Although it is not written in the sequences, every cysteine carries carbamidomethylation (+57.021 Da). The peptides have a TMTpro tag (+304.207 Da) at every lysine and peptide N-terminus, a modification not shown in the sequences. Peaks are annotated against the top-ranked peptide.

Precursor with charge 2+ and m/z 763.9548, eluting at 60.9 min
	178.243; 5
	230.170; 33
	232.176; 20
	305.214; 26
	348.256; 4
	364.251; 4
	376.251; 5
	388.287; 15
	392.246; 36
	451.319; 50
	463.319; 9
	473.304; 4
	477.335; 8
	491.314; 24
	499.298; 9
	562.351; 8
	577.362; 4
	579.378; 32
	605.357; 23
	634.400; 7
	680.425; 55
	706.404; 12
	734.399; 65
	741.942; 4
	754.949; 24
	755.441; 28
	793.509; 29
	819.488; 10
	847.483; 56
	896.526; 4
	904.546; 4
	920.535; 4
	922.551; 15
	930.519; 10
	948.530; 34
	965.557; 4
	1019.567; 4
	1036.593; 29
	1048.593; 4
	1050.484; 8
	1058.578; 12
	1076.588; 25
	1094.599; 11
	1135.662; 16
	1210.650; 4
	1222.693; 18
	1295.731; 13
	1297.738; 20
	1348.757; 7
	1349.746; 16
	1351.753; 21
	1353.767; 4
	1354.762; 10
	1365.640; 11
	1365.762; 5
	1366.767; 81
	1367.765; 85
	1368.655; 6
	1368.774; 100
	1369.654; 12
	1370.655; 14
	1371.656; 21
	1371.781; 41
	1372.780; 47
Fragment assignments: 734.399 is b4, 847.483 is b5, 680.425 is y3, 451.319 is y1, 392.246 is b1, 948.530 is b6, 579.378 is y2, 793.509 is y4, 1036.593 is y6, 755.441 is prec-NH3²⁺, 305.214 is intact tag, 1076.588 is b7, 491.314 is b2, 754.949 is prec-H2O²⁺, 605.357 is b3, 1135.662 is y7, 922.551 is y5, 706.404 is a4, 1058.578 is b7-H2O, 819.488 is a5, 930.519 is b6-H2O, 463.319 is a2, 562.351 is y2-NH3, 364.251 is a1, 577.362 is a3, 473.304 is b2-H2O, 1019.567 is y6-NH3, 920.535 is a6, 1048.593 is a7, 904.546 is y5-H2O
Proposed peptide: SVNELTQK
Probability correct: 0.99
Could also be: none close
Mods: only the fixed ones; Chemical formula: C54[13C]14H117N13[15N]4O21; Share of listed intensity explained: 50%; Cleavages seen: 7 of 7; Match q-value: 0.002; Protein match: Early endosome antigen 1 (EEA1, Q15075); Location: 296-303; Taxon: Homo sapiens; Measured neutral mass: 1525.895 Da

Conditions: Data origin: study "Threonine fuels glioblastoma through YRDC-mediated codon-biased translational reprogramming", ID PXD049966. Species: Homo sapiens. Digestion of the proteins employed trypsin. Fragmentation: HCD; instrument: Orbitrap Fusion Lumos.